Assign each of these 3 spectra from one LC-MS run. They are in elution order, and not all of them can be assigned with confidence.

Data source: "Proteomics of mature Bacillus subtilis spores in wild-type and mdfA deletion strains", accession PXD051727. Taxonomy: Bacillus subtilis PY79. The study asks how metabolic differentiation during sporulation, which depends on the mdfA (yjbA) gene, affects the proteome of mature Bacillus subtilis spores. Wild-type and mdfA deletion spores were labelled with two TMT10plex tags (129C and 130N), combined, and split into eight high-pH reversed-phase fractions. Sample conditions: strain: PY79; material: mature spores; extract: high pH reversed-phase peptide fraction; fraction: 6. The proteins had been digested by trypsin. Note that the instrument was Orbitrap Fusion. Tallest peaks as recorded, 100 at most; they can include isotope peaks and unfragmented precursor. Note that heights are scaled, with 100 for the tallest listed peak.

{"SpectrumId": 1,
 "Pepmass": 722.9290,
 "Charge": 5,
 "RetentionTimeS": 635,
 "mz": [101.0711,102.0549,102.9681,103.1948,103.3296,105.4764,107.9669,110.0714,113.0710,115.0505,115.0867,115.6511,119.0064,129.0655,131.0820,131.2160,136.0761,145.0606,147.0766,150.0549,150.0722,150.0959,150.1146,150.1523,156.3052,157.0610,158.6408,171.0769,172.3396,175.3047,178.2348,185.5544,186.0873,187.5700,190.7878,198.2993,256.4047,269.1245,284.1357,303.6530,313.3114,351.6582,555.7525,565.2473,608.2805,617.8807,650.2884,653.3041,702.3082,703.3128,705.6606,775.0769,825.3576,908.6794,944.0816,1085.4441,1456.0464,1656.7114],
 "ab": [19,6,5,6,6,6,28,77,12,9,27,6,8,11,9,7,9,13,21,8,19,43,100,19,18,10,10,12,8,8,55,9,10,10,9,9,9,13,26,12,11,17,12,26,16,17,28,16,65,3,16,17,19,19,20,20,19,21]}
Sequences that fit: unassigned

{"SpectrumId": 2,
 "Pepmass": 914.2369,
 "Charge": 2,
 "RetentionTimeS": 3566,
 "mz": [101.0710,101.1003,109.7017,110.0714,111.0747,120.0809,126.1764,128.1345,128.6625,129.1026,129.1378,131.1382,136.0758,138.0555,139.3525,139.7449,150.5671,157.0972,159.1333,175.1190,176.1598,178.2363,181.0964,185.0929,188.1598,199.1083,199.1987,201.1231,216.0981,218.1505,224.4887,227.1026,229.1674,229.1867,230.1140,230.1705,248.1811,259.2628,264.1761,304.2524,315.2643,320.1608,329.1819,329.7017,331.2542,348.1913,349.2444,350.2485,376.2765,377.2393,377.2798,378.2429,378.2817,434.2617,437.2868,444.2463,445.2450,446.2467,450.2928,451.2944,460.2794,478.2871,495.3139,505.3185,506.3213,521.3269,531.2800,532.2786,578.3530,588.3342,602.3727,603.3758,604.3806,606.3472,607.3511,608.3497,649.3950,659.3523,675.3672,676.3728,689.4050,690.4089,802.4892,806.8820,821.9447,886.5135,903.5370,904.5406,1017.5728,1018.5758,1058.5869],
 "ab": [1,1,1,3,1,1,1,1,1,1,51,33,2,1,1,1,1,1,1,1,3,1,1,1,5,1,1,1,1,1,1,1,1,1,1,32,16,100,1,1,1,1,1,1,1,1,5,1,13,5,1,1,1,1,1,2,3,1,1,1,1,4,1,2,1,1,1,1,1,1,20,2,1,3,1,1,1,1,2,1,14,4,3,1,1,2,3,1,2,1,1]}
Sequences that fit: not identified

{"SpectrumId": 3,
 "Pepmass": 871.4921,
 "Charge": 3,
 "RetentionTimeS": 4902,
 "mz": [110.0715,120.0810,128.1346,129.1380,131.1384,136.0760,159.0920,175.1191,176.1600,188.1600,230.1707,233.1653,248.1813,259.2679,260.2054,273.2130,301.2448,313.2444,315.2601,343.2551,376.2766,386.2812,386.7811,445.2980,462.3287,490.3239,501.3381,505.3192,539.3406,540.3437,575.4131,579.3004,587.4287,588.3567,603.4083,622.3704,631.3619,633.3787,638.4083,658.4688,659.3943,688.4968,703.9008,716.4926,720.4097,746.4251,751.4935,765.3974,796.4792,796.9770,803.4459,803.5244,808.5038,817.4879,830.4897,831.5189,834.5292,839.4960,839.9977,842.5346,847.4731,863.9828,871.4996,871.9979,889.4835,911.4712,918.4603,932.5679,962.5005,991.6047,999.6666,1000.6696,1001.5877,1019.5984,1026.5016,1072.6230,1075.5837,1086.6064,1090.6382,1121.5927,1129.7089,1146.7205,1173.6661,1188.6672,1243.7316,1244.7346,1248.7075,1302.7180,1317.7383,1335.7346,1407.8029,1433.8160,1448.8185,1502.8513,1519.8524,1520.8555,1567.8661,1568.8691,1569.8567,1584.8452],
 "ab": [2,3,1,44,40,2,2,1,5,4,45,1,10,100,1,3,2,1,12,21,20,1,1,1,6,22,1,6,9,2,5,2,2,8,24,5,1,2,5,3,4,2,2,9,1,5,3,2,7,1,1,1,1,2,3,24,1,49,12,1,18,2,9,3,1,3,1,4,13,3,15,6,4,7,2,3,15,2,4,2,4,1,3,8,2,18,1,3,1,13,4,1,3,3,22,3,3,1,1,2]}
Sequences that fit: no peptide assigned
Part of the spectrum fits: [+229.1629]-LFLLDTSAM[+15.9949]EK[+229.1629] (2+, m/z 871.49): y1 376.2766, b2 490.3239, y2 505.3192, b3 603.4083, b4 716.4926, b5 831.5189, y6 911.4712, b6 932.5679, b7 1019.5984, y7 1026.5016, b8 1090.6382